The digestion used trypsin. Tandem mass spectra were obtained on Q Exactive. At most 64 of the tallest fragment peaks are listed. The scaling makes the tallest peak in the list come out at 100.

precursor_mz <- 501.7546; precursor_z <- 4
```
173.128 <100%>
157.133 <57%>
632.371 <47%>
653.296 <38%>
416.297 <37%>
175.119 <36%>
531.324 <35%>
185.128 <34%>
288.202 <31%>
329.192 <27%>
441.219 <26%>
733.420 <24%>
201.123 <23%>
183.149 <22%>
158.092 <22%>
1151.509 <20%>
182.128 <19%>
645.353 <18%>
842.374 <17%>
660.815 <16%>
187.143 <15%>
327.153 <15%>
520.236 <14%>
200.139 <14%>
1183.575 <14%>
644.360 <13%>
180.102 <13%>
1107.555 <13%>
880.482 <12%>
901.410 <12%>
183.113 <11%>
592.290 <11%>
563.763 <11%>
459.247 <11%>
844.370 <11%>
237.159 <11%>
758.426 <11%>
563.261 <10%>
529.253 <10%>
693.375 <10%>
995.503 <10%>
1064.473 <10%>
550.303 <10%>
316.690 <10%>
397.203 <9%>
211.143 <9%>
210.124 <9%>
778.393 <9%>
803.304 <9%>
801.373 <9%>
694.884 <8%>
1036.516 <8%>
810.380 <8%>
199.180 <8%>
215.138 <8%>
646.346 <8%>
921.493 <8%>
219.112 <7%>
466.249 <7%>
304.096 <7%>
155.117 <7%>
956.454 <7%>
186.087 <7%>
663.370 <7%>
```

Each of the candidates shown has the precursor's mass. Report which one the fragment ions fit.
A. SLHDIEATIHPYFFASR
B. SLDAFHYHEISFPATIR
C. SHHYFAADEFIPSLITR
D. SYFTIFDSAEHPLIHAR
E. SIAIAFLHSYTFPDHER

SIAIAFLHSYTFPDHER, labeled E. Matched fragment ions of the b and y series: 2 for A, 3 for B, 1 for C, 1 for D and 10 for E.

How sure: almost certain
Matched peaks: y1 (175.119), y3 (441.219), y4^3 (186.087), y5 (653.296), y5^2 (327.153), y7 (901.410), y8 (1064.473), y9 (1151.509), y13^2 (810.380), b2 (201.123), y1-NH3 (158.092), y13-H2O^2 (801.373), b2-H2O (183.113), a2 (173.128)
Probable second peptide in the scan: LALM[+15.9949]TLC[+45.9877]GGIHPGR [z=3] - b2 (185.128), y3 (329.192), y4 (466.249), y7 (693.375), y8 (842.374)